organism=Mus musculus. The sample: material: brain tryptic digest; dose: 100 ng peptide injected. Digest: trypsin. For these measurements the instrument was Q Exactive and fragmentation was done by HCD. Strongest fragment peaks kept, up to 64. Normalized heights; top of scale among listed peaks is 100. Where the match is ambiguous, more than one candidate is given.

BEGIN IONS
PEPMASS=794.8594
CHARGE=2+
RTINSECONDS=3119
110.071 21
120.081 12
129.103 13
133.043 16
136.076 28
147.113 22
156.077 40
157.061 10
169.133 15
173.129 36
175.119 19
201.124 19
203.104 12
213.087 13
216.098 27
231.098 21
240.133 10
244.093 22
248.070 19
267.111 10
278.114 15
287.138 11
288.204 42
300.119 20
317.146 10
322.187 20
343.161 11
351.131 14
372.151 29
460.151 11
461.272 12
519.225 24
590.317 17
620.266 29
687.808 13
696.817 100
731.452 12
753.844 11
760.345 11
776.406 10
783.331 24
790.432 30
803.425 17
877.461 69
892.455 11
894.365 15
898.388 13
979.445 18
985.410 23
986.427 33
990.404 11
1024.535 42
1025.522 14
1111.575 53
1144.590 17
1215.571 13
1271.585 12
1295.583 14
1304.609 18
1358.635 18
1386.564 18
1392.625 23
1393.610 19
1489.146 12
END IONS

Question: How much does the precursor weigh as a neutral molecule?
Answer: From (m/z − 1.00728) × 2 we get 1587.704 Da.

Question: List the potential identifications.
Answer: ETSC[+57.0215]SFSSLENTVK
Estimated confidence: 99%

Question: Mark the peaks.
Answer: y8 at 877.46; y10 at 1111.58; y9 at 1024.54; y7 at 790.43; y1 at 147.11; b2 at 231.10; b3-H2O at 300.12; y12 at 1358.64; y5 at 590.32; immonium C(cam) at 133.04; y1-H2O at 129.10; b2-H2O at 213.09; y11 at 1271.59; y4 at 461.27; immonium F at 120.08; a2 at 203.10; b4-H2O at 460.15

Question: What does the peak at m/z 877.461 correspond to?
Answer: Ion y8 is the peak at m/z 877.461: the last 8 residues (SSLENTVK), charge 1+.